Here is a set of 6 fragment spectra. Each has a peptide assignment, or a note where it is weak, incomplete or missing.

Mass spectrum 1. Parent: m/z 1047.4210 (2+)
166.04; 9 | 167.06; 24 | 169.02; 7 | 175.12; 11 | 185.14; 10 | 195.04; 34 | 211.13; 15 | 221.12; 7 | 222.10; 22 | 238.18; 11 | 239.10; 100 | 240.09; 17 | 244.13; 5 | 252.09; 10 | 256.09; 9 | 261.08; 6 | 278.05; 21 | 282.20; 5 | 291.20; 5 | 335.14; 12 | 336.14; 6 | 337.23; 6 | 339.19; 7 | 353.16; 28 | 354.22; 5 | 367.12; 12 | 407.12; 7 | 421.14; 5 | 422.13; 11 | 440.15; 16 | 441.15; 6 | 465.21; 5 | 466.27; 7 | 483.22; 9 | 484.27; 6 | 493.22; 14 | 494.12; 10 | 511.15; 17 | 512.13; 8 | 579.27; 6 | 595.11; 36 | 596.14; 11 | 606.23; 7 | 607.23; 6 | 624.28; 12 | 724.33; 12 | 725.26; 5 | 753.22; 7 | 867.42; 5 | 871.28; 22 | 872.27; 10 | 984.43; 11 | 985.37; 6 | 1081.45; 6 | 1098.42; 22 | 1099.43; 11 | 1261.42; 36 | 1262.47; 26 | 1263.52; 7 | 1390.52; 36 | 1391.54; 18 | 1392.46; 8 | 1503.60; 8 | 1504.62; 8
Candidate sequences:
1. THNSALEY[Phospho]NIFEGMECR - 98%
Observed mass: 2092.827 Da
Peak labels: y(1) = 175.12; y(2) = 278.05; y(3) = 407.12; y(5) = 595.11; y(6) = 724.33; y(7) = 871.28; y(8) = 984.43; y(9) = 1098.42; b(2) = 239.10; b(3) = 353.16; b(4) = 440.15; b(5) = 511.15; b(6) = 624.28; b(7) = 753.22; y(2)-17 = 261.08; y(9)-17 = 1081.45; b(2)-18 = 221.12; b(2)-17 = 222.10; b(3)-18 = 335.14; b(4)-18 = 422.13; b(5)-18 = 493.22; b(6)-18 = 606.23; a(2) = 211.13; a(5) = 483.22; b(3) isotope = 354.22; b(4) isotope = 441.15; y(5) isotope = 596.14; y(7) isotope = 872.27; y(8) isotope = 985.37; y(9) isotope = 1099.43

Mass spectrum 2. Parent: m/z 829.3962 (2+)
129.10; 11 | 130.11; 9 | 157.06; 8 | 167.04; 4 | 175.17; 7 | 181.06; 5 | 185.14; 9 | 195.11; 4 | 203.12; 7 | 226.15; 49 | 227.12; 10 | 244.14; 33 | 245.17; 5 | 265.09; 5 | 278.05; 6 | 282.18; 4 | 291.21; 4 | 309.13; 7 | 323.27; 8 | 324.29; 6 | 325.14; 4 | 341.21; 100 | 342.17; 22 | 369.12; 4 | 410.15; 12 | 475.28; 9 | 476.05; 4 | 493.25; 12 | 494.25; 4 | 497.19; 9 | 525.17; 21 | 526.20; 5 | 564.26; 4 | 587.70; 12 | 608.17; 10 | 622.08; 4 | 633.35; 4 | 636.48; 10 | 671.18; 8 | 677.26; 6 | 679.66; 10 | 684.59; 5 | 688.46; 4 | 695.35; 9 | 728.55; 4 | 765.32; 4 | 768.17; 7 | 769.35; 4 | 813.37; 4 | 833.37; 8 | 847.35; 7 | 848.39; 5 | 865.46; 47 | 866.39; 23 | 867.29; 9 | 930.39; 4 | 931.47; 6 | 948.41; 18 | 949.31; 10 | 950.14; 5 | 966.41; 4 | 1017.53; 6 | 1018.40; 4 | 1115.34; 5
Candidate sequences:
1. TTPSPKT[Phospho]PPGSGEPPK - 95%
Observed mass: 1656.778 Da
Peak labels: y(2) = 244.14; y(3) = 341.21; y(7) = 671.18; y(9) = 865.46; y(12)^2+ = 636.48; y(14)^2+ = 728.55; b(2) = 203.12; y(1)-18 = 129.10; y(2)-18 = 226.15; y(3)-18 = 323.27; y(9)-18 = 847.35; y(10)-98 = 948.41; b(2)-18 = 185.14; b(3)-18 = 282.18; b(4)-18 = 369.12; b(7)-98 = 695.35; a(2) = 175.17; a(7) = 765.32; y(11)^2+ or y(12)-98^2+ = 587.70; y(14)-98^2+ or y(13)^2+ = 679.66; y(9) isotope = 866.39; y(10)-98 isotope = 949.31

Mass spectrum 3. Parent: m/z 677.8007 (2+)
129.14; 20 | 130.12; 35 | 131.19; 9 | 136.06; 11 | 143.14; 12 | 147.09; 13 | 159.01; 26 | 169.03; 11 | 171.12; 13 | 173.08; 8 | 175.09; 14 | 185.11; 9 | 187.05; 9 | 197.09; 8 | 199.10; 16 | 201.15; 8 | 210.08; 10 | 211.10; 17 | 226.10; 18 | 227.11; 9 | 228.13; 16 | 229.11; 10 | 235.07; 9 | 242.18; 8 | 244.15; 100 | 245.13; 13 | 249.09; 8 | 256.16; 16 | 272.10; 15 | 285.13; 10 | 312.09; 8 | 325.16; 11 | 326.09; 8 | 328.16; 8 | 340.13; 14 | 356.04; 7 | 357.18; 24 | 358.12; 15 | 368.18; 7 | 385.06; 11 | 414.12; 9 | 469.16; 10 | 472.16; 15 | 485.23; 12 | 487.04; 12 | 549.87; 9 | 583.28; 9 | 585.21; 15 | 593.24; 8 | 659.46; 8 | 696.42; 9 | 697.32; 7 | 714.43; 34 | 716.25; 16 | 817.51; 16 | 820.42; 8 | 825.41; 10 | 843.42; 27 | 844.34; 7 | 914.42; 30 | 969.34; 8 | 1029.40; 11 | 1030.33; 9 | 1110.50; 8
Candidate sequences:
1. ASS[Phospho]WEELDLPK - 95%
2. AS[Phospho]SWEELDLPK - 5%
Too few site-determining ions to place the modification firmly.
Observed mass: 1353.587 Da
Peak labels for the leading candidate: y(1) = 147.09; y(2) = 244.15; y(3) = 357.18; y(4) = 472.16; y(5) = 585.21; y(6) = 714.43; y(7) = 843.42; y(8) = 1029.40; y(1)-18 = 129.14; y(1)-17 = 130.12; y(2)-18 = 226.10; y(3)-17 = 340.13; y(7)-18 = 825.41; y(9)-98^2+ = 549.87; b(3)-98 = 228.13; b(4)-98 = 414.12; b(10)-98 = 1110.50; y(7) isotope = 844.34; y(8) isotope = 1030.33

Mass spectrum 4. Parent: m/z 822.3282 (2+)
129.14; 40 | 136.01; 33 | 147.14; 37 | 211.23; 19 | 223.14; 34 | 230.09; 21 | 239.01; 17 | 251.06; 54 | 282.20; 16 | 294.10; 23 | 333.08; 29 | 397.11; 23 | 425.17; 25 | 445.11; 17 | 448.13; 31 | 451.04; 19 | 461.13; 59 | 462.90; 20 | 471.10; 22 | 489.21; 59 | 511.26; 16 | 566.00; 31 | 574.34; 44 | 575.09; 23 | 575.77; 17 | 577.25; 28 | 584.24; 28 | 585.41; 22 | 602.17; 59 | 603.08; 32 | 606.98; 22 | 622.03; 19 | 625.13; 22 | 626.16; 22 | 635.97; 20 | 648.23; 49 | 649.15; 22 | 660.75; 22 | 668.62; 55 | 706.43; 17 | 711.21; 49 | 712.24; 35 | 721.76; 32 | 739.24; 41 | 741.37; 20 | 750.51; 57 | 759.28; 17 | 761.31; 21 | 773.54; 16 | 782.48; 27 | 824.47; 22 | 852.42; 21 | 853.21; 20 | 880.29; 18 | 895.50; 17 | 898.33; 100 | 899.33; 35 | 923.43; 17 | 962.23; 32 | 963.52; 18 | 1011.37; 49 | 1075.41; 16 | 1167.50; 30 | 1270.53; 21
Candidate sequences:
1. YST[Phospho]HLHLAEDCM[Oxidation]K - 95%
Observed mass: 1642.642 Da
Peak labels: y(1) = 147.14; y(2) = 294.10; y(3) = 397.11; y(6) = 712.24; y(8) = 962.23; y(9) = 1075.41; y(10)^2+ = 606.98; b(2) = 251.06; y(1)-18 = 129.14; y(11)-98^2+ = 648.23; b(4)-98 = 471.10; b(5)-98 = 584.24; a(2) = 223.14; prec-98^2+ = 773.54

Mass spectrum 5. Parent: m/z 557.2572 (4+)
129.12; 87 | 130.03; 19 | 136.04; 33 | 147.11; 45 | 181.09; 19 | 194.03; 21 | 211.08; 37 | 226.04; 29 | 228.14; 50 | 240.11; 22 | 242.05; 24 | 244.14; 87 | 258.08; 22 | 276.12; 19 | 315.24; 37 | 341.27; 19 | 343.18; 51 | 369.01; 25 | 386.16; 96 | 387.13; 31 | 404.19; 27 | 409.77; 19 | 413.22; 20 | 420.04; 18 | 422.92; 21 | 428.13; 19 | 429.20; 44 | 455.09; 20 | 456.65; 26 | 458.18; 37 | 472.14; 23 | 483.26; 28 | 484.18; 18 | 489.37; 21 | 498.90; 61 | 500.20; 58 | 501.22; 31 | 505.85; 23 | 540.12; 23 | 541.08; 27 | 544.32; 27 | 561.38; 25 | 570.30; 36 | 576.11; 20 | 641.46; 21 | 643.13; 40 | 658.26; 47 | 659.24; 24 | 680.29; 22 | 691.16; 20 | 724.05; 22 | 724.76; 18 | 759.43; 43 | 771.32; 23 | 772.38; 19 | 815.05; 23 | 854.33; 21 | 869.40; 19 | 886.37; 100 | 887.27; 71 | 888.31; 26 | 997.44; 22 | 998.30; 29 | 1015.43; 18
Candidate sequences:
1. KADAPQASGYHSEGET[Phospho]LKEK - 50%
2. KADAPQASGYHS[Phospho]EGETLKEK - 45%
Too few site-determining ions to place the modification firmly.
Observed mass: 2225.000 Da
Peak labels for the leading candidate: y(1) = 147.11; y(2) = 276.12; y(3) = 404.19; b(3) = 315.24; b(4) = 386.16; b(5) = 483.26; b(5)^2+ = 242.05; y(1)-18 = 129.12; y(2)-18 = 258.08; y(10)-98^2+ = 570.30; y(13)-98^2+ = 724.05; y(14)-98^2+ = 759.43; y(5)-18 or y(12)-98^2+ = 680.29; Imm-Y = 136.04; b(4) isotope = 387.13

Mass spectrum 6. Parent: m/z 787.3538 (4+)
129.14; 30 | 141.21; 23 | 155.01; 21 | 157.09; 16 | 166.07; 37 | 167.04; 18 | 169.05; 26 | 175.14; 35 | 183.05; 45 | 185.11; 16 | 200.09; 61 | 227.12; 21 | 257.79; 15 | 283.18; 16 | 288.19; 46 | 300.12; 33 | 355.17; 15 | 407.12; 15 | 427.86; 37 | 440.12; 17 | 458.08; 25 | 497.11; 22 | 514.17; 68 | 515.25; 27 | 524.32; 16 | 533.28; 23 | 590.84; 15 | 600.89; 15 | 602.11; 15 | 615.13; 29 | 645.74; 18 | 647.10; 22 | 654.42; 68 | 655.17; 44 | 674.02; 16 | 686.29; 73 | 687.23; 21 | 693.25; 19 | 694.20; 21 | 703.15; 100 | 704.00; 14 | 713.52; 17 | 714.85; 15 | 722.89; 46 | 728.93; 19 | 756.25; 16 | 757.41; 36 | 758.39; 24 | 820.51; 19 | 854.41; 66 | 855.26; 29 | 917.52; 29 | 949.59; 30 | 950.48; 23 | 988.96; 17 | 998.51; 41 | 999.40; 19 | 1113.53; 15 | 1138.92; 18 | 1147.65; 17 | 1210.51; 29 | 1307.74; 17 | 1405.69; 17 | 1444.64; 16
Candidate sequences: none found
Observed mass: 3145.386 Da

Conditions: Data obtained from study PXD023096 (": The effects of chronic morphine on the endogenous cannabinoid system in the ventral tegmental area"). Organism: Rattus norvegicus. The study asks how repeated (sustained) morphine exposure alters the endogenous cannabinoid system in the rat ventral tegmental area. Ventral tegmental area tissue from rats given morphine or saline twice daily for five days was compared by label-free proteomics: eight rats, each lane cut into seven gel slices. Measurements were performed with Orbitrap Fusion Lumos as the instrument. Low-resolution MS/MS; allow 0.5 m/z on fragment masses.